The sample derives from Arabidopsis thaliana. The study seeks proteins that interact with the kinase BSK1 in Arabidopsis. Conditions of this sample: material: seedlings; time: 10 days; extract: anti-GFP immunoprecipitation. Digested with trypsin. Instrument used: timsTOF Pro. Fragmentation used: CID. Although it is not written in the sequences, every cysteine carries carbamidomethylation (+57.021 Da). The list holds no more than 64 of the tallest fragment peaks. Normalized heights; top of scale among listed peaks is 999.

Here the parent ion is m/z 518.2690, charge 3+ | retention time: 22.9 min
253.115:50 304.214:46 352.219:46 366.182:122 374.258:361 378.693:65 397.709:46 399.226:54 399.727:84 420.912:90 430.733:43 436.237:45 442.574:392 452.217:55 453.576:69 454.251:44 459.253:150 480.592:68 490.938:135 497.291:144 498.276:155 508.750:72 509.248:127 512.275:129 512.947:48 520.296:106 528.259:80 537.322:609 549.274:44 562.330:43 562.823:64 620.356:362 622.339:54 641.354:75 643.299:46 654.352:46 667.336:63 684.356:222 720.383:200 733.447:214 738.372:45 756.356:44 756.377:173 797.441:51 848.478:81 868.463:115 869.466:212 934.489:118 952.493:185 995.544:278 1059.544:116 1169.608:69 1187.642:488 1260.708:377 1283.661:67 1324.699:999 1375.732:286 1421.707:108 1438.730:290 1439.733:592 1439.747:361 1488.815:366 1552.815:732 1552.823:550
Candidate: IDHKFDLM[Oxidation]YAKR (confidence 0.99)
PTMs: oxidation on M8; Formula: C70H109N19O19S; Explained intensity: 60%; Backbone bonds with an ion: 9 of 11; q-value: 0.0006; Measured neutral mass: 1551.785 Da; Residues the ladder does not order: A10-R12
Interpreted peaks:
ion	m/z
b3	366.182
y3	374.258
b6^2+	378.693
y6^2+	399.226
b8^2+	508.750
parent-18^3+	512.275
y4-17	520.296
y4	537.322
y5-64	620.356
b5	641.354
y5-17	667.336
y5	684.356
y6-64	733.447
b6-18	738.372
b6	756.377
y6	797.441
y7-64	848.478
b7	869.466
y8-64	995.544
y8	1059.544
y9	1187.642
y10-64	1260.708
y10	1324.699
y11-64	1375.732
y11-18	1421.707
y11	1439.733
parent	1552.815